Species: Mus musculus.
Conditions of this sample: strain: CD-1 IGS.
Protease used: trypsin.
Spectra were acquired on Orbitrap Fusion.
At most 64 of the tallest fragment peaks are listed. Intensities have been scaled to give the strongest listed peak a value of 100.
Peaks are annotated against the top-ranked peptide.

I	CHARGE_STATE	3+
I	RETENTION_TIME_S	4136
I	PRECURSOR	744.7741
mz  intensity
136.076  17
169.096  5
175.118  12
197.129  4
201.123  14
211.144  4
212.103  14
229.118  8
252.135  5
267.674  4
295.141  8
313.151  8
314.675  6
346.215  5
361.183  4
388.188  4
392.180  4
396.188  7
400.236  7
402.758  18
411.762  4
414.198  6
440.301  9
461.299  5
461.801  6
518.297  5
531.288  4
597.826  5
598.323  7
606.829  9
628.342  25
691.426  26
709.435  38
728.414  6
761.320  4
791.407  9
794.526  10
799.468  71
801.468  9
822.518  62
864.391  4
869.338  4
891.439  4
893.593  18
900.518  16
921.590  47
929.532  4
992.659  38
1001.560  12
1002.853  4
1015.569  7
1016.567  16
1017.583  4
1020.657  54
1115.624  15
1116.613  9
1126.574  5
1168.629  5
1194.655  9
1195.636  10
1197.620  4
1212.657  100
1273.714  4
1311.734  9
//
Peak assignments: y1 (175.118), y4 (518.297), y7 (799.468), y7++ (400.236), y8 (900.518), y9 (1001.560), y10 (1115.624), y11 (1212.657), y11++ (606.829), y12 (1311.734), b4 (440.301), b7 (709.435), b8 (822.518), b8++ (411.762), b9 (921.590), b9++ (461.299), b10 (1020.657), b16++ (801.468), y11-H2O (1194.655), y11-NH3 (1195.636), y11-H2O++ (597.826), y11-NH3++ (598.323), b7-H2O (691.426), b7-H2O++ (346.215), b8-H2O++ (402.758), a8 (794.526), a9 (893.593), a10 (992.659), internal PA (169.096), internal VP (197.129), internal IP (211.144), internal PN (212.103), internal PNT-H2O (295.141), internal PNT (313.151), internal PNTT (414.198), b9++ 13C (461.801)
Match: RLGIPATIVVPNTTPALTIER
Certainty: firm
Formula: C100H174N28O29; Calculated mass: 2231.3002 Da; Explained intensity: 78%; Bond coverage: 12 of 20; From protein: L-serine dehydratase/L-threonine deaminase (Sds, Q8VBT2); Residues: 78-98; Species: Mus musculus; Precursor neutral mass: 2231.300 Da
Likely also present: DLYANTVLSGGTTM[+15.9949]YPGIADR/3 at m/z 744.36, with b2 (229.118), y3 (361.183), b3 (392.180), y5 (531.288), y6 (628.342), y7 (791.407)